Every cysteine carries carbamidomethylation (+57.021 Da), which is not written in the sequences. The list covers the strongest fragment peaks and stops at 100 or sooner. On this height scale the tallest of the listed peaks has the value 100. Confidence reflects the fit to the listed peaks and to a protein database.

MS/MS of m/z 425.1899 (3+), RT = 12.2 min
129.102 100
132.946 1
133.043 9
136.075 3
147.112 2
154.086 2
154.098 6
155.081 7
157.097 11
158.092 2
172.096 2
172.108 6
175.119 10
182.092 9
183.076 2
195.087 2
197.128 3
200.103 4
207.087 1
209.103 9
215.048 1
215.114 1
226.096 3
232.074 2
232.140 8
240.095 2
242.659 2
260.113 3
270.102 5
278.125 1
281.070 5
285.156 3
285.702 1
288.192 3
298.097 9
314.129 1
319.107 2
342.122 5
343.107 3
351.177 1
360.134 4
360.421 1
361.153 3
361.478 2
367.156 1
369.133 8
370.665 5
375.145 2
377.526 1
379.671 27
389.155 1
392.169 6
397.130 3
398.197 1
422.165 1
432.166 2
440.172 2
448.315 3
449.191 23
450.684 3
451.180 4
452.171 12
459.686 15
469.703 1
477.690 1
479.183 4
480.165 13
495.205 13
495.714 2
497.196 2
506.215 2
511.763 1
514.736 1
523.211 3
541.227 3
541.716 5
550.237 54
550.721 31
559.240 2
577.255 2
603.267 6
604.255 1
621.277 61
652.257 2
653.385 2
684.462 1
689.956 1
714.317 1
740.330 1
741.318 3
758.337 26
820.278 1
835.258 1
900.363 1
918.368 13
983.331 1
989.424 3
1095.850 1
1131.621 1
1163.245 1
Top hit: GVQACHATGCGR
Conf.: almost certain, 99%
Elemental formula: C48H80N20O17S2 | Monoisotopic mass: 1272.5452 Da | Explained intensity: 75% | Bonds covered: 10 of 11 | Protein match: IgGFc-binding protein (FCGBP, Q9Y6R7) | Location: 4844-4855
Labelled peaks: 175.119 (y1), 232.140 (y2), 392.169 (y3), 449.191 (y4), 550.237 (y5), 621.277 (y6), 758.337 (y7), 379.671 (y7^2), 918.368 (y8), 459.686 (y8^2), 495.205 (y9^2), 559.240 (y10^2), 157.097 (b2), 285.156 (b3), 158.092 (y1-NH3), 215.114 (y2-NH3), 375.145 (y3-NH3), 432.166 (y4-NH3), 603.267 (y6-H2O), 604.255 (y6-NH3), 740.330 (y7-H2O), 370.665 (y7-H2O^2), 900.363 (y8-H2O), 450.684 (y8-H2O^2), 550.721 (y10-NH3^2), 541.716 (b11-NH3^2), 129.102 (a2), 172.108 (int(QA-CO)), 200.103 (int(QA)), 209.103 (int(HA)), 232.074 (int(AC)), 270.102 (int(CH-CO)), 298.097 (int(CH)), 319.107 (int(TGC)), 360.134 (int(QAC)), 369.133 (int(ACH)), 440.172 (int(ACHA)), 497.196 (int(QACH)), 133.043 (Imm-C(cam))

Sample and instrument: The biological material was derived from Homo sapiens. Sample details: clinical group: histologically normal; time: fetal; material: gut; extract: basic reversed-phase peptide fractionation; method: basic reversed-phase fractionation, LTQ Orbitrap Elite; fraction: 22. The data were collected using HCD fragmentation.